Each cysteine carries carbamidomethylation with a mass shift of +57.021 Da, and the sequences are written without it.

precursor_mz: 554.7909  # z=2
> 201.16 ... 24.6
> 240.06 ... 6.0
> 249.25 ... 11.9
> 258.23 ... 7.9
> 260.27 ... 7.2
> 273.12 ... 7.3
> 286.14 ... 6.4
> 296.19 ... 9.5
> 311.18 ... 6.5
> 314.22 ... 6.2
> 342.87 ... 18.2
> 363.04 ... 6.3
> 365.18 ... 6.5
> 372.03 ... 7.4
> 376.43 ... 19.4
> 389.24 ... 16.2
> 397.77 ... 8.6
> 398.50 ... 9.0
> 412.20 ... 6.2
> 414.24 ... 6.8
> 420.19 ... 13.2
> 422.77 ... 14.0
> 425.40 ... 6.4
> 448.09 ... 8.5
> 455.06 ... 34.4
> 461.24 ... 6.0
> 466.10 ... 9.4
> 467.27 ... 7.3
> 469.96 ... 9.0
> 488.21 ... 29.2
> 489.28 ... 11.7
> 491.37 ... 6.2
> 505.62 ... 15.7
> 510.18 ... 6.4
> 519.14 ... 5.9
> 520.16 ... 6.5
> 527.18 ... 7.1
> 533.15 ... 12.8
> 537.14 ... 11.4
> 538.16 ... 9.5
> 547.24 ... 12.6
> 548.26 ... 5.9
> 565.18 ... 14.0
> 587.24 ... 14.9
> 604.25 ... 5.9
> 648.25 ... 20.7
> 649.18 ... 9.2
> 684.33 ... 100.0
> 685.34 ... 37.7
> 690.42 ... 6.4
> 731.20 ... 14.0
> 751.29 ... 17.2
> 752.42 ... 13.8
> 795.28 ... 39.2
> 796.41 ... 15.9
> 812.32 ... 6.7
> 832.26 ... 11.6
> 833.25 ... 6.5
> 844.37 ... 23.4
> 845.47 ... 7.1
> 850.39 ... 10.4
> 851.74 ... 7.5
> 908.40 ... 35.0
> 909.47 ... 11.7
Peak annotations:
ion	m/z
y2	260.27
y3	420.19
y4	533.15
y5	648.25
y6	795.28
y7	908.40
y7++	455.06
b2	201.16
b3	314.22
b4	461.24
b3-H2O	296.19
a3	286.14
y5 M+1	649.18
y6 M+1	796.41
y7 M+1	909.47
Sequence: TVIM(+15.99)DLCIK, probability 0.99
Molecular formula: C47H85N11O15S2
Mass error: +0.4 ppm
Share of listed intensity explained: 29%
Backbone bonds with an ion: 6 of 8
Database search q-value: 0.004
Protein's organism: Bacillus subtilis
Measured neutral mass: 1107.567 Da
Residues the ladder does not order: T1-V2, I8-K9

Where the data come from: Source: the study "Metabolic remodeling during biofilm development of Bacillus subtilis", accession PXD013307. The sample comes from Bacillus subtilis subsp. subtilis NCIB 3610 = ATCC 6051 = DSM 10. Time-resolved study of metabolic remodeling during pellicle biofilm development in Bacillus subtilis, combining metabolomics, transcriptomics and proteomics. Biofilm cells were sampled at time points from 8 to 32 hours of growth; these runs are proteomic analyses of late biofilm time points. Cleavage enzyme: trypsin. Peptide fragmentation: HCD. MS2 resolution: low (0.5 m/z tolerance).